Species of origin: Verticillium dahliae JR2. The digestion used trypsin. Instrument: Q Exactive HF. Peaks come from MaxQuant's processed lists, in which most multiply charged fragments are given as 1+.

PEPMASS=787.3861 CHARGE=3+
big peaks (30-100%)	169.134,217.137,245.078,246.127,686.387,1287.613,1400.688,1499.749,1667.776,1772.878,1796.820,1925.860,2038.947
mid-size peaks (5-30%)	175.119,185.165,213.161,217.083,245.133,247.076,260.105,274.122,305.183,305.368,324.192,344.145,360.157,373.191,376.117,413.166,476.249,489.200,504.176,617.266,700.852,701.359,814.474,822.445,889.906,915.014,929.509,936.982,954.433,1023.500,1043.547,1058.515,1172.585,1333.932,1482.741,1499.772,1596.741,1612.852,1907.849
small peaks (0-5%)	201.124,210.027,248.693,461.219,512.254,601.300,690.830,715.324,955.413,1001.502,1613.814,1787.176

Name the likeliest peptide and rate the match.
LMDEVC[Carbamidomethyl]IVLDENDKPIGNASK
ID confidence: 0.99

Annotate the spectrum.
internal IV-CO 185.165; internal IV 213.161; internal DE-CO 217.083; a2 217.137; internal DE 245.078; b2 245.133; internal C[Carbamidomethyl]I-CO 246.127; internal MD 247.076; internal VC[Carbamidomethyl] 260.105; internal C[Carbamidomethyl]I 274.122; y3 305.183; internal DEV 344.145; b3 360.157; internal VC[Carbamidomethyl]I 373.191; internal MDE 376.117; y5 476.249; b4 489.200; internal DEVC[Carbamidomethyl] 504.176; y7 686.387; y13++ 700.852; y13++ 13C 701.359; y8 814.474; y9 929.509; y10 1043.547; y19++ 1058.515; y11 1172.585; y12 1287.613; y13 1400.688; y14-NH3 1482.741; y14 1499.772; y15 1612.852; y16 1772.878; b18-NH3 2038.947

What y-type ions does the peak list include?
y3, y5, y7, y8, y9, y10, y11, y12, y13, y14, y15, y16 and y19.

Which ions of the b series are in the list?
b2, b3 and b4.

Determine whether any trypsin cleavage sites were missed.
No missed sites.